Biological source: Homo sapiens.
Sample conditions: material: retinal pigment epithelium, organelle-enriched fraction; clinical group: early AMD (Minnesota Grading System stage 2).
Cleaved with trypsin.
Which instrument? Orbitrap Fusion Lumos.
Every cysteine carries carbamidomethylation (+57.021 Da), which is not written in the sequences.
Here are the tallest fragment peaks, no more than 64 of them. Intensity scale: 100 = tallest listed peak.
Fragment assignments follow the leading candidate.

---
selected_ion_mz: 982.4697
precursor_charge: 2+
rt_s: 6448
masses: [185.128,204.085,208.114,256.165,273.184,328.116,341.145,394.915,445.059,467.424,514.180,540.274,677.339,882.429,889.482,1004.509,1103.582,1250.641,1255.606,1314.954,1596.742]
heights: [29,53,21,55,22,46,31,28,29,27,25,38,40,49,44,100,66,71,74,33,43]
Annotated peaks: y4 540.274, y5 +H 677.339, y7 +VL 889.482, y8 +D 1004.509, y9 +V 1103.582, y10 +F 1250.641
Top hit: LSPDDADFVDVLHTYTR [high]
Modified residues: none
Elemental formula: C87H130N22O30
Theoretical neutral mass: 1962.9323 Da
Precursor mass error: -3.8 ppm
Bond coverage: 6 of 16
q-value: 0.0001
Source protein: Endothelial lipase (LIPG, Q9Y5X9)
Location: 208-224
Order taken from the database: L1-D7, V11-L12, T14-R17